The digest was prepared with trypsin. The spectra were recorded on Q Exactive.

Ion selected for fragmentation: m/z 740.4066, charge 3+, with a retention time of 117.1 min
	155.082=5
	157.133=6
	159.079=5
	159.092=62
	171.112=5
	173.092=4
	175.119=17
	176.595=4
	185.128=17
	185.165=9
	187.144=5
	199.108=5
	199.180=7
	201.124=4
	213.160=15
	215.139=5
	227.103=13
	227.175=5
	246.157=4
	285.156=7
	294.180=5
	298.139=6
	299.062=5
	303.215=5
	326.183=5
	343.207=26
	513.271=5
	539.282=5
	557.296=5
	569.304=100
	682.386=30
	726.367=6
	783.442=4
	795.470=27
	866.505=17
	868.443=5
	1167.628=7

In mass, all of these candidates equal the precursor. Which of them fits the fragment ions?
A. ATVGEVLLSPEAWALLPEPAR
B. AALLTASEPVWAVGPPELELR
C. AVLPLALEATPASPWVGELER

Choice A (ATVGEVLLSPEAWALLPEPAR). b and y ions matched: 11 for A, 1 for B and 2 for C.

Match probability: 99%
Interpreted peaks:
ion	m/z
b(2)-18	155.082
int. AL-28	157.133
imm W	159.092
b(2)	173.092
y(1)	175.119
int. AL	185.128
int. VL-28	185.165
int. PE-28	199.108
int. LL-28	199.180
int. TV	201.124
int. VL	213.160
int. PE	227.103
int. LL	227.175
y(2)	246.157
y(5)^2+	285.156
int. PEA	298.139
y(3)-17	326.183
y(3)	343.207
b(6)-18	539.282
b(6)	557.296
y(5)	569.304
y(6)	682.386
y(7)	795.470
y(8)	866.505
b(12)	1167.628